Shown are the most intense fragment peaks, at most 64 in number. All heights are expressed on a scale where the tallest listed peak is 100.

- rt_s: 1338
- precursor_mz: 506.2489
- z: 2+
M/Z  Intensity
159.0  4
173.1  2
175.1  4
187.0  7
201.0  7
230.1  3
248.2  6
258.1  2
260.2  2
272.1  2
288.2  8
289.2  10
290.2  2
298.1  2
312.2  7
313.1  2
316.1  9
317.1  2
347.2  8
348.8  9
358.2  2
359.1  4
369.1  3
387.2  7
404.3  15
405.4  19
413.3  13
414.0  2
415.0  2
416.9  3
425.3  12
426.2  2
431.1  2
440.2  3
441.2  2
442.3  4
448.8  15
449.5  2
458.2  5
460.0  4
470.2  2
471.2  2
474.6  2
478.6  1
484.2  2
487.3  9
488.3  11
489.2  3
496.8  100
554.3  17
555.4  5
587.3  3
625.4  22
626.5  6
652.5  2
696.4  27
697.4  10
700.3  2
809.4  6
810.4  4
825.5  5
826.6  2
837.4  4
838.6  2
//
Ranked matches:
1) DAEAAELHR | 0.99
Mods: none
Molecular formula: C41H66N14O16
Calculated monoisotopic mass: 1010.4781 Da
Precursor error: +5.1 ppm
Explained intensity: 71%
Cleavages seen: 8 of 8
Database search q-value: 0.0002
Protein match: Lysine--tRNA ligase (lysS, A0A1E7YSX5)
Neutral mass: 1010.483 Da
Assignments: 159.0 a2, 175.1 y1, 187.0 b2, 288.2 a3, 312.2 y2, 316.1 b3, 348.8 y6++, 359.1 a4, 369.1 b4-H2O, 387.2 b4, 404.3 y7-H2O++, 413.3 y7++, 425.3 y3, 426.2 y3 isotope, 440.2 b5-H2O, 448.8 y8++, 458.2 b5, 496.8 p-H2O++, 554.3 y4, 555.4 y4 isotope, 587.3 b6, 625.4 y5, 626.5 y5 isotope, 696.4 y6, 697.4 y6 isotope, 700.3 b7, 825.5 y7, 826.6 y7 isotope, 837.4 b8, 838.6 b8 isotope

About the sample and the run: The origin of the sample is Acidithiobacillus caldus. Acetone-precipitated proteins dissolved in urea/thiourea, reduced with DTT, alkylated with iodoacetamide, digested with LysC then trypsin, desalted on STAGE tips; nano-LC with a 180 min gradient, Orbitrap MS/MS, positive mode, data-dependent acquisition. The sample: strain: DSM 8584; genome: GCF_000175575.2; setting: axenic continuous culture, 38 °C; medium: Mackintosh basal salt medium with 5 mM potassium tetrathionate, pH 2.0. The sample was digested using trypsin. Instrument and fragmentation method: LTQ Orbitrap Elite, CID. Fragments were measured at unit resolution, so match them within 0.5 m/z.